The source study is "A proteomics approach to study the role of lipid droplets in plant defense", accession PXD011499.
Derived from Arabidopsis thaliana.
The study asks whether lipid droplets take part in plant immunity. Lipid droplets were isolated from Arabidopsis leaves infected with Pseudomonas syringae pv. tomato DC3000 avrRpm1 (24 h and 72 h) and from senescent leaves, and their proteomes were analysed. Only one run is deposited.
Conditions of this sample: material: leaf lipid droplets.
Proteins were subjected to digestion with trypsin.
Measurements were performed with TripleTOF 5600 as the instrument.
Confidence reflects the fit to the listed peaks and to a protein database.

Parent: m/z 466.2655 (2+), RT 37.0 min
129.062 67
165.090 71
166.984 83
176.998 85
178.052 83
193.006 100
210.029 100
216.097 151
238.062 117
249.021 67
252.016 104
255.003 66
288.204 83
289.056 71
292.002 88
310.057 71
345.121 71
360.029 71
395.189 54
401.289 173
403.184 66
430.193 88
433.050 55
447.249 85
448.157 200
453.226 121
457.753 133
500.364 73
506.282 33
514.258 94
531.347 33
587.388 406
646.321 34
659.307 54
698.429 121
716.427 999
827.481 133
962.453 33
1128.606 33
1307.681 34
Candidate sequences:
1) SQESVILR - 99%
Mods: none
Elemental formula: C39H70N12O14
Theoretical neutral mass: 930.5134 Da
Mass error: +3.2 ppm
Bond coverage: 5 of 7
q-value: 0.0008
Residues whose order the peaks leave open: S1-Q2, L7-R8
Labelled peaks: 216.097 = b2, 288.204 = y2, 401.289 = y3, 457.753 = precursor-NH3²⁺, 500.364 = y4, 587.388 = y5, 698.429 = y6-H2O, 716.427 = y6